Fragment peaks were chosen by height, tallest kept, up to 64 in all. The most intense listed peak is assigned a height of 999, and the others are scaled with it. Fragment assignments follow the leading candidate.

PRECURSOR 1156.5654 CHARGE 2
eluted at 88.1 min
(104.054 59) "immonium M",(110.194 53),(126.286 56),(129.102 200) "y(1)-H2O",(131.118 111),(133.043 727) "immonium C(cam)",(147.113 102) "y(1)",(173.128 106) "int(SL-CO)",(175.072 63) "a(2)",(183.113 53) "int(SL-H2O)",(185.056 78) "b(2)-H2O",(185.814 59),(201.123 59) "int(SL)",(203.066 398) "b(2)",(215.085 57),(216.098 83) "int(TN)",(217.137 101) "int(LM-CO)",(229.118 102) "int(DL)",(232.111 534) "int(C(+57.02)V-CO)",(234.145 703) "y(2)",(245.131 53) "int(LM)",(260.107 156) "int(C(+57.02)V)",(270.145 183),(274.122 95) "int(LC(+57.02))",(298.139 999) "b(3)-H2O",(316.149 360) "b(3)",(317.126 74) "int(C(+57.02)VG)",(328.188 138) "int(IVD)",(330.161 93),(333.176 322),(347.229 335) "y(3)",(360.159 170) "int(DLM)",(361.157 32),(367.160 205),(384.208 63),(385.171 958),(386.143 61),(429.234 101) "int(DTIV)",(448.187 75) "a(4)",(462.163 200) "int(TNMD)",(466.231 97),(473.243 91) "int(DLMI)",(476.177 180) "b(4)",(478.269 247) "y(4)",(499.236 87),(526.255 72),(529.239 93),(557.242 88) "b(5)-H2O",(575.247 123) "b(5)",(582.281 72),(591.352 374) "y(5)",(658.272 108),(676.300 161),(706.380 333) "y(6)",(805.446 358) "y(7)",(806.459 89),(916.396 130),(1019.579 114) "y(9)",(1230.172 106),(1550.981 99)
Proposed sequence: DSLC(+57.02)VGSITNMDTIVDLMISK 0.99
Elemental formula: C96H166N24O35S3 | Calculated monoisotopic mass: 2311.1110 Da | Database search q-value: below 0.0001 | Source protein: Selenium metabolism protein YedF (yedF, A0A0B7GUF4) | Position in protein: 169-189 | Precursor neutral mass: 2311.116 Da | Order taken from the database: D1-S2, G6-D12, T13-I14

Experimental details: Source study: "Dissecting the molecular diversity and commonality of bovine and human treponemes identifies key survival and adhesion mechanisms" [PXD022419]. Experimental condition: material: cell pellet. Enzymatic digestion was performed using trypsin. These spectra were measured on Q Exactive.